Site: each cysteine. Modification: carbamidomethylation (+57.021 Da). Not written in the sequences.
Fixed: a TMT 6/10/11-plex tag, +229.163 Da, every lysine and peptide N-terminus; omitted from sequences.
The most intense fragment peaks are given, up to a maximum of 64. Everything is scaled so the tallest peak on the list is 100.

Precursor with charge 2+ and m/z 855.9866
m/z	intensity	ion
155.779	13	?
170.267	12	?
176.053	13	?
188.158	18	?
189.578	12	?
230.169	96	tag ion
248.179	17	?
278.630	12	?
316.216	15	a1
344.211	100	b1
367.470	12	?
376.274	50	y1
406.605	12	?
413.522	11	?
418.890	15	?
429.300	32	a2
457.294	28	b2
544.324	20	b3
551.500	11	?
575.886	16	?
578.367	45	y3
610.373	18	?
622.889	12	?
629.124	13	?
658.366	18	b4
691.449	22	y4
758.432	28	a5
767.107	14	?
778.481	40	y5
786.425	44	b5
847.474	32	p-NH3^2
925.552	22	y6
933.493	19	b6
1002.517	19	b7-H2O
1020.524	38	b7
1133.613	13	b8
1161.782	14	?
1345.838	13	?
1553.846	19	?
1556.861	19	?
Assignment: NISNQFSITTK
Match confidence: very strong, 99%
Lower-ranked matches: none
Chemical formula: C70[13C]8H129N17[15N]2O23
Mass error: -7.7 ppm
Explained intensity: 70%
Bond coverage: 9 of 10
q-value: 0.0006
Order not shown by the fragments: none

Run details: enzyme=trypsin. Ion dissociation was performed by HCD.